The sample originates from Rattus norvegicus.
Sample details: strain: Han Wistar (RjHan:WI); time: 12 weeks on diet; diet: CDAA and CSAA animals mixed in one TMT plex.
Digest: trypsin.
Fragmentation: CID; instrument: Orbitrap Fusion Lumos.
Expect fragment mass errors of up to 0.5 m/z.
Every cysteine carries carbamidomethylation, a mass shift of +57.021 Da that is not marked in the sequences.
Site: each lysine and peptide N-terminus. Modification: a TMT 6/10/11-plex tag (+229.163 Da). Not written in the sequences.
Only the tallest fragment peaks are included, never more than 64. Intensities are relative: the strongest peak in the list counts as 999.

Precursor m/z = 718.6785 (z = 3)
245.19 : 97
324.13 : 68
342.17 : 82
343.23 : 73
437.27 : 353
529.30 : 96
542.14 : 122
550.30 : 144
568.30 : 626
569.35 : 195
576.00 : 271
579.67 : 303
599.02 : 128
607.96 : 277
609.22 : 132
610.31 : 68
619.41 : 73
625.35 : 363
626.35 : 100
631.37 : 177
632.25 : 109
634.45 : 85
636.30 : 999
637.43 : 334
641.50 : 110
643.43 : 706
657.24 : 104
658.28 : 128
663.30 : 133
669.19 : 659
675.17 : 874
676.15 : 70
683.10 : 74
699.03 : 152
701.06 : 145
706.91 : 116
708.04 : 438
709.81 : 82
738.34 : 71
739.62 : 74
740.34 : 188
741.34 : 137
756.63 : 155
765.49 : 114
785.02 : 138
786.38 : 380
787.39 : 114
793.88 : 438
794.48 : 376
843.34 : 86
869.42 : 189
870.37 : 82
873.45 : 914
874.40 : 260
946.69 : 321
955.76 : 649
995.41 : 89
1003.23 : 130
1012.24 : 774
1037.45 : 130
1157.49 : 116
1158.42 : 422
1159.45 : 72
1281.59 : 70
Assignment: IGEEQSPEDAEDGPPELL (prob. 0.99)
PTMs: only the fixed ones
Chemical formula: C89[13C]4H145N20[15N]O37
Calculated mass: 2153.0215 Da
Precursor error: -3.6 ppm
Matched intensity: 53%
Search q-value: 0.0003
Observed mass: 2153.014 Da
Specificity: one end was not made by the enzyme
Stretches of unproven order: I1-E3, P7-D9, P14-E16
Annotated peaks:
245.19 : 97 y2
324.13 : 68 n/a
342.17 : 82 n/a
343.23 : 73 n/a
437.27 : 353 n/a
529.30 : 96 b3
542.14 : 122 n/a
550.30 : 144 y5-H2O or b8^2+
568.30 : 626 y5
569.35 : 195 y5 13C
576.00 : 271 n/a
579.67 : 303 n/a
599.02 : 128 n/a
607.96 : 277 b9^2+
609.22 : 132 n/a
610.31 : 68 n/a
619.41 : 73 n/a
625.35 : 363 y6
626.35 : 100 y6 13C
631.37 : 177 n/a
632.25 : 109 n/a
634.45 : 85 b10-H2O^2+
636.30 : 999 n/a
637.43 : 334 n/a
641.50 : 110 n/a
643.43 : 706 b10^2+
657.24 : 104 n/a
658.28 : 128 b4
663.30 : 133 n/a
669.19 : 659 n/a
675.17 : 874 n/a
676.15 : 70 n/a
683.10 : 74 n/a
699.03 : 152 b11-H2O^2+
701.06 : 145 n/a
706.91 : 116 n/a
708.04 : 438 b11^2+
709.81 : 82 n/a
738.34 : 71 n/a
739.62 : 74 n/a
740.34 : 188 y7
741.34 : 137 n/a
756.63 : 155 n/a
765.49 : 114 b12^2+
785.02 : 138 b13-H2O^2+
786.38 : 380 b5
787.39 : 114 b5 13C
793.88 : 438 b13^2+
794.48 : 376 n/a
843.34 : 86 n/a
869.42 : 189 y8
870.37 : 82 y8 13C
873.45 : 914 b6
874.40 : 260 b6 13C
946.69 : 321 b16-H2O^2+
955.76 : 649 b16^2+
995.41 : 89 n/a
1003.23 : 130 n/a
1012.24 : 774 b17^2+
1037.45 : 130 y10-H2O
1157.49 : 116 n/a
1158.42 : 422 n/a
1159.45 : 72 n/a
1281.59 : 70 y12